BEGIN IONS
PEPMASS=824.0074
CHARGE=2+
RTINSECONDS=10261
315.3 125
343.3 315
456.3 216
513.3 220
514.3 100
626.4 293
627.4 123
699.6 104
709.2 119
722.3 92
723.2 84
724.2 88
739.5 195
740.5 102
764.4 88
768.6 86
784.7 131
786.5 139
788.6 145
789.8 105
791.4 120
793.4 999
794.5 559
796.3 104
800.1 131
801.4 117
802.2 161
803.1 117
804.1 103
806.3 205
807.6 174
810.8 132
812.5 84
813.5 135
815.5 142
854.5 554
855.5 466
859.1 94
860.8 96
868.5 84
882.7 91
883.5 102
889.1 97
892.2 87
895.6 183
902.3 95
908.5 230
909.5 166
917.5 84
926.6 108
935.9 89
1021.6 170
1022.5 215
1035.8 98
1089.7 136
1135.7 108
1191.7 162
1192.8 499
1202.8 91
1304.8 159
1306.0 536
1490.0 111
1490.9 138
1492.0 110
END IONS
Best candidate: [TMT6plex]-ILGLLDAYLK[Acetyl]TR [99%]
PTMs: a TMT 6/10/11-plex tag on the N-terminus and acetylation on K10 | Theoretical neutral mass: 1645.9970 Da | Precursor mass error: +2.0 ppm | Matched intensity: 42% | Cleavages seen: 7 of 11 | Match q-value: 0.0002 | Observed mass: 1646.000 Da | Order taken from the database: Y8-R12
Matched peaks: a1 (315.3), b1 (343.3), b2 (456.3), b3 (513.3), b3 isotope (514.3), b4 (626.4), b4 isotope (627.4), y5 (722.3), b5 (739.5), b5 isotope (740.5), y6 (793.4), y6 isotope (794.5), b6 (854.5), y7 (908.5), y7 isotope (909.5), y8 (1021.6), y10 (1191.7), y11 (1304.8)

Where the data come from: The material is from Homo sapiens. Experimental condition: material: cells; health: high grade serous ovarian cancer; extract: acetyl-lysine peptide enrichment (acetylome); multiplexed conditions: cell line pairs (platinum-sensitive and resistant), carboplatin 8 h, 24 h or vehicle, plus bridge channel. Digestion of the proteins employed trypsin. Mass spectrometer Orbitrap Fusion, fragmentation CID. Fragment m/z values are accurate only to about 0.5.